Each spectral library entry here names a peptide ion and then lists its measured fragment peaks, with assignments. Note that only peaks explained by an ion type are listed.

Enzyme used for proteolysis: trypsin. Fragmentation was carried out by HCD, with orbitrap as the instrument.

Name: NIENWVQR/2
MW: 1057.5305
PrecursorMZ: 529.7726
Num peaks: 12
175.120 14 y1
200.139 93 a2
228.134 23 b2
286.152 5 y2-NH3
303.178 12 y2
357.174 7 b3
402.247 13 y3
588.323 11 y4
702.366 36 y5
813.408 9 y6-H2O
814.391 10 y6-NH3
831.410 100 y6
ID confidence: 99%

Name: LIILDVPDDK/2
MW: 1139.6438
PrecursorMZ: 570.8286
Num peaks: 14
129.102 9 y1-H2O
147.113 6 y1
199.181 100 a2
227.175 56 b2
262.140 15 y2
328.116 8 int PDD
340.260 11 b3
342.205 14 int ILD
456.207 8 y4-H2O
474.220 79 y4
573.288 26 y5
688.314 31 y6
801.399 39 y7
914.479 46 y8
ID confidence: 99%

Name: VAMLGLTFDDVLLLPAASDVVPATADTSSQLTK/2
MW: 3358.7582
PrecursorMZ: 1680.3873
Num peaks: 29
302.153 7 b3
472.258 9 b5
576.334 6 y5
585.340 9 b6
663.360 7 y6
686.393 6 b7
764.413 18 y7
861.435 7 y8-H2O
879.436 8 y8
950.471 8 y9
1045.502 7 b10-H2O
1051.523 9 y10
1063.510 14 b10
1144.578 10 b11-H2O
1162.581 14 b11
1201.606 7 y12-H2O
1219.615 99 y12
1257.667 8 b12-H2O
1275.665 12 b12
1318.688 14 y13
1388.752 8 b13
1417.757 10 y14
1619.824 9 y16
1690.864 8 y17
1840.911 9 y19-H2O
1858.939 100 y19
1972.036 21 y20
2085.106 10 y21
2198.214 5 y22
ID confidence: 99%

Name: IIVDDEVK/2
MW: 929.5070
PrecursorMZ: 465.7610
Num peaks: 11
129.102 21 y1-H2O
130.087 11 y1-NH3
147.113 20 y1
199.181 90 a2
227.176 18 b2
246.181 13 y2
459.175 22 int VDDE
490.250 9 y4
605.280 15 y5
704.344 100 y6
817.431 26 y7
ID confidence: 99%

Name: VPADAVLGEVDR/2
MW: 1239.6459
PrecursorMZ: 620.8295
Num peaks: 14
169.134 17 a2
175.120 32 y1
197.129 28 b2
284.125 29 int PAD
341.219 28 int AVLG
355.161 38 int PADA
454.229 33 b5
571.301 59 y11^2
575.277 88 y5
688.362 100 y6
787.424 44 y7
858.470 31 y8
973.485 63 y9
1044.530 69 y10
ID confidence: 99%